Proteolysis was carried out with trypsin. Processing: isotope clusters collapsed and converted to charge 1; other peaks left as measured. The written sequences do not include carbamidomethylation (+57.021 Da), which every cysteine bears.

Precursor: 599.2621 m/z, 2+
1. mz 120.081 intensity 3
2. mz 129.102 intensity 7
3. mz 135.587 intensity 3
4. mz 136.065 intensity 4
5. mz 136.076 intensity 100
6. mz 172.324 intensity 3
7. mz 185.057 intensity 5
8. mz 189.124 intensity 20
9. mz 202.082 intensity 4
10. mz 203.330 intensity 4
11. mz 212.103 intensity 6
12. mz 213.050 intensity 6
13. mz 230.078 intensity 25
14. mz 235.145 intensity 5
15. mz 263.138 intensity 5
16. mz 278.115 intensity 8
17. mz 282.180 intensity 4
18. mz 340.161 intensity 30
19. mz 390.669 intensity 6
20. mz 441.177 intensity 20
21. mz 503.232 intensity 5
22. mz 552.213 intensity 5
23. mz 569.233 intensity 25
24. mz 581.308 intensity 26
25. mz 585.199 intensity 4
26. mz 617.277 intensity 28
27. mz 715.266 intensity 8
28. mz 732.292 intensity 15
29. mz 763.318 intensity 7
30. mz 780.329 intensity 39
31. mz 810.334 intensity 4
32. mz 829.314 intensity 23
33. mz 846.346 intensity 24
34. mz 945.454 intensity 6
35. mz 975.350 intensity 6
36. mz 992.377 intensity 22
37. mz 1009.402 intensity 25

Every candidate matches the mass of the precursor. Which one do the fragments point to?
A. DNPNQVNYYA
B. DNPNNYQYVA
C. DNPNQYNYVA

(C)

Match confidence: confident
Annotation: immonium Y 136.08, y2+ 189.12, a2+ 202.08, int NP 212.10, b2-NH3+ 213.05, b2+ 230.08, int YV-CO 235.15, int YV 263.14, int YN 278.12, int PNQ 340.16, b4+ 441.18, b5-NH3+ 552.21, b5+ 569.23, b6-NH3+ 715.27, b6+ 732.29, int PNQYNY 780.33, b7-NH3+ 829.31, b7+ 846.35, b8-NH3+ 992.38, b8+ 1009.40